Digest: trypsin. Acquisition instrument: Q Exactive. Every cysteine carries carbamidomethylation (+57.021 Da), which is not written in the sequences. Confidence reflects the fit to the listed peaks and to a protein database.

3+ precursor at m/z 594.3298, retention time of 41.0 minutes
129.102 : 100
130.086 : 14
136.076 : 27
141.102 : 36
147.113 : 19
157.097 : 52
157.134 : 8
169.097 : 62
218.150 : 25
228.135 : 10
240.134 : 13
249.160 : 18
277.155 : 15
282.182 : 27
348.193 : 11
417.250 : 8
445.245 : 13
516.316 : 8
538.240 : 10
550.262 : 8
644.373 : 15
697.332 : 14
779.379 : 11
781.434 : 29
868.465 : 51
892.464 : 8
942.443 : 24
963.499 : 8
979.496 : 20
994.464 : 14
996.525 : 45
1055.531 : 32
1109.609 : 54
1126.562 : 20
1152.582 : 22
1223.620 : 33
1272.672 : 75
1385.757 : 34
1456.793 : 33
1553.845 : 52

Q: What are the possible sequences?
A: GVAPAIYLQSHQNAIAK, probability 99%

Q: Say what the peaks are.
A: 129.102 = a2, 1272.672 = y11, 169.097 = internal-AP, 1109.609 = y10, 157.097 = b2, 1553.845 = y14, 868.465 = y8, 996.525 = y9, 141.102 = internal-AP-CO, 1385.757 = y12, 1456.793 = y13, 781.434 = y7, 136.076 = imm. Y, 282.182 = internal-PAI, 218.150 = y2, 979.496 = y9-NH3, 147.113 = y1, 249.160 = internal-IY-CO, 644.373 = y6, 277.155 = internal-IY, 130.086 = y1-NH3, 240.134 = internal-APA, 445.245 = internal-PAIY, 348.193 = internal-AIY, 228.135 = b3, 516.316 = y5

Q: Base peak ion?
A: m/z 129.102 = a2; the first 2 residues (GV), charge 1+, minus CO.

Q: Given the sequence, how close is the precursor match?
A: +2.5 ppm, based on a calculated m/z of 594.3283.